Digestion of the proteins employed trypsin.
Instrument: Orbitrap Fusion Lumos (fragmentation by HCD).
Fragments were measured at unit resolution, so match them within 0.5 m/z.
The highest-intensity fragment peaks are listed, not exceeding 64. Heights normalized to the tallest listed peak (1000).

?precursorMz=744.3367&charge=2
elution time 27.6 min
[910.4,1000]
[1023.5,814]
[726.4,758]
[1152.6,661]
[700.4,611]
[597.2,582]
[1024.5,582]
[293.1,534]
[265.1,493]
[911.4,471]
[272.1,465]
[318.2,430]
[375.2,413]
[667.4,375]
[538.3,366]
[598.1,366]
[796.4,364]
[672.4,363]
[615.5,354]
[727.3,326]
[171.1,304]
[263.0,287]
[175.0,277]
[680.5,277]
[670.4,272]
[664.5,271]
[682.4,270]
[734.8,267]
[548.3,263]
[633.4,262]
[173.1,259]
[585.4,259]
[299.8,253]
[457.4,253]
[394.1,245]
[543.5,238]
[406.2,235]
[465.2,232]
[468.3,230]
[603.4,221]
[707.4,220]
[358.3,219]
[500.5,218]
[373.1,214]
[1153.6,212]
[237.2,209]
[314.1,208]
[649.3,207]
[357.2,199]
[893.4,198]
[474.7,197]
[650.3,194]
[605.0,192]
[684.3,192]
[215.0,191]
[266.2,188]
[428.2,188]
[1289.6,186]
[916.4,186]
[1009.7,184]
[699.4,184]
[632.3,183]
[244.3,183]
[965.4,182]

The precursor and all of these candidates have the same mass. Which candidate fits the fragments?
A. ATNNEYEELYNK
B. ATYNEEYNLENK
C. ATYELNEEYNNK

ATYELNEEYNNK, labeled C. b and y ions matched: 1 for A, 2 for B and 9 for C.

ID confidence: secure, 99%
Fragment annotation: 375.2 = y(3), 538.3 = y(4), 667.4 = y(5), 796.4 = y(6), 910.4 = y(7), 1023.5 = y(8), 1152.6 = y(9), 173.1 = b(2), 465.2 = b(4), 357.2 = y(3)-H2O, 358.3 = y(3)-NH3, 893.4 = y(7)-NH3, 318.2 = b(3)-H2O, 649.3 = y(5)-H2O or y(10)-H2O^2, 911.4 = y(7) iso1, 1024.5 = y(8) iso1, 1153.6 = y(9) iso1